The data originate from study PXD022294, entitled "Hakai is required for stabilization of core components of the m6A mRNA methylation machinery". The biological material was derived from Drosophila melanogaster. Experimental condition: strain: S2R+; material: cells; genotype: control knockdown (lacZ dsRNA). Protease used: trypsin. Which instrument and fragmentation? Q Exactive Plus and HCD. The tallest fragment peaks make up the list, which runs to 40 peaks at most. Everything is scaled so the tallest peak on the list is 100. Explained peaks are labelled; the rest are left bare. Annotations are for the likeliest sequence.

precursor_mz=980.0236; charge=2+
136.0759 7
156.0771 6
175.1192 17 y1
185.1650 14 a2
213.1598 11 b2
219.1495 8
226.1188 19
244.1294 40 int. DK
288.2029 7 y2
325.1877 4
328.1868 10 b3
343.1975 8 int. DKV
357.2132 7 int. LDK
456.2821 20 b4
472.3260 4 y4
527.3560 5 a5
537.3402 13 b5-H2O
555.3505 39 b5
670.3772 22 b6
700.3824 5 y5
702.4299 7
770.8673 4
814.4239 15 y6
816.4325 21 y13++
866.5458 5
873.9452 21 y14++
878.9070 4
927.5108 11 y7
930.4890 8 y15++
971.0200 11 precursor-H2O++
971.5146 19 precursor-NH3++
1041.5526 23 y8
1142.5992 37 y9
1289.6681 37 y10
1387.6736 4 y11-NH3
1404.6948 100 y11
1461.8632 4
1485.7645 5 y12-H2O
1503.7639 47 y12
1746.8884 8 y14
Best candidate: VLDKVDFTNLNC(nem)ALIR - 99%
Modifications: N-ethylmaleimide on C12; Molecular formula: C87H143N23O26S; Error: +1.6 ppm; Bond coverage: 14 of 15; Species: Drosophila melanogaster